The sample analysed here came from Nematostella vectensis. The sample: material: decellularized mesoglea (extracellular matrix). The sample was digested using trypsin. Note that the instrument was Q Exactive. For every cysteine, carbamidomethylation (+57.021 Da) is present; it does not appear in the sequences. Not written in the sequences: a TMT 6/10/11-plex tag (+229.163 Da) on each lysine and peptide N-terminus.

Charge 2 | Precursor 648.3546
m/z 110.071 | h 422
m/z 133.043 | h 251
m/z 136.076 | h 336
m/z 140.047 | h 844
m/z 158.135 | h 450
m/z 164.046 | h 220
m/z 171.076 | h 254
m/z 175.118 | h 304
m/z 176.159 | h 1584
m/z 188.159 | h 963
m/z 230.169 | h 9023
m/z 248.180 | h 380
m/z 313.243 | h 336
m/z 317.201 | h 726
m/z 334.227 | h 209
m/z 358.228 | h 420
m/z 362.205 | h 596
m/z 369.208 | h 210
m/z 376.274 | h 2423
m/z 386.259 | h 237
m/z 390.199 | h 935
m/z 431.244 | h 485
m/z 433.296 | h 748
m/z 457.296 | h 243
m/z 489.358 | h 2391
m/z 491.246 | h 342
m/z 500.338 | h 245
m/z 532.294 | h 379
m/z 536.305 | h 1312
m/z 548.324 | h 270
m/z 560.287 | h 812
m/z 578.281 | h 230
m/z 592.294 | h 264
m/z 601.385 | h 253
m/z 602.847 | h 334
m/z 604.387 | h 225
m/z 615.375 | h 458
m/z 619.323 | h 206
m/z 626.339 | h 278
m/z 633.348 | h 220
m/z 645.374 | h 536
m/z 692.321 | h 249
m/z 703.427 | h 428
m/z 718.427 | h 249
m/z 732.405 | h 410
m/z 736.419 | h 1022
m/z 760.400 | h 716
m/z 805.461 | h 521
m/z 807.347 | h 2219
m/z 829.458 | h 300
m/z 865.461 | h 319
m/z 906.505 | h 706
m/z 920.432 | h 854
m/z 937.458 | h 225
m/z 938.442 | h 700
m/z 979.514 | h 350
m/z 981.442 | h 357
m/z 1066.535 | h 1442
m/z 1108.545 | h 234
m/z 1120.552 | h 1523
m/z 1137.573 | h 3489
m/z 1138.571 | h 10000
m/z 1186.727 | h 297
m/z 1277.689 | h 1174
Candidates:
1) CTSNDLK (0.99)
Modified residues: only the fixed ones; Molecular formula: C48[13C]8H96N12[15N]2O18S; Theoretical neutral mass: 1294.6957 Da; Share of listed intensity explained: 36%; Source protein: DNA ligase (NEMVEDRAFT_v1g230001, A7SE93); Observed mass: 1294.695 Da
Peak assignments:
376.274 y(1)
489.358 y(2)
604.387 y(3)
718.427 y(4)
805.461 y(5)
906.505 y(6)
390.199 b(1)
491.246 b(2)
578.281 b(3)
692.321 b(4)
807.347 b(5)
920.432 b(6)
362.205 a(1)
133.043 Imm-C(cam)
230.169 cleaved tag